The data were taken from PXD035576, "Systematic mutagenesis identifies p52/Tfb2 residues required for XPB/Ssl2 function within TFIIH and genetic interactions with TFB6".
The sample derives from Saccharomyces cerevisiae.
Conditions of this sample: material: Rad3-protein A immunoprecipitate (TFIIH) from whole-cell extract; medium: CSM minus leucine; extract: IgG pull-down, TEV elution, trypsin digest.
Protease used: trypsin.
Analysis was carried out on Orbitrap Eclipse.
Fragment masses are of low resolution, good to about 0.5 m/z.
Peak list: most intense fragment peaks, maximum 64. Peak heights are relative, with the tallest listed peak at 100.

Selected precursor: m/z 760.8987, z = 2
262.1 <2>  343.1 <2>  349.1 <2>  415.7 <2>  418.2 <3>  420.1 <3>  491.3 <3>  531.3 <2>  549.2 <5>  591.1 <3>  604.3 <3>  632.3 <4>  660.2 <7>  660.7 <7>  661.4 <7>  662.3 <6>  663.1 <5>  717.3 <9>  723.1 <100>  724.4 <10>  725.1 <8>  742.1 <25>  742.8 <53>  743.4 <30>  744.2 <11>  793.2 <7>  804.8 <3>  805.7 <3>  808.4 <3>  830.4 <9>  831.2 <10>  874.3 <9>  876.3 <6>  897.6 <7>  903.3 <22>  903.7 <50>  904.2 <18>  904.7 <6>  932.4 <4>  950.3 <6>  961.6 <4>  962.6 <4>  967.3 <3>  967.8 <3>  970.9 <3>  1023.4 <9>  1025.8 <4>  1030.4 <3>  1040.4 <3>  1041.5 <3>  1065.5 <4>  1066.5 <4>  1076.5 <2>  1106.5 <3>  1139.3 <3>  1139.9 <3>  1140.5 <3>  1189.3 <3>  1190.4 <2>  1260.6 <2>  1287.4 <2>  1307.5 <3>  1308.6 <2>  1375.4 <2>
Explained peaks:
y4	491.3
y5 +L	604.3
y7 +FG	808.4
y9 +WA	1065.5
b9	1030.4
b11 +MV	1260.6
Suggested sequence: NVEIWAFGLMVNK
Chance of being right: 90%
Could also be: none
Formula: C71H109N17O18S
Calculated monoisotopic mass: 1519.7857 Da
Precursor error: -1.9 ppm
Intensity explained: 3%
Cleavages seen: 5 of 12
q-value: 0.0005
Order taken from the database: N1-I4, W5-A6, F7-G8, M10-V11, N12-K13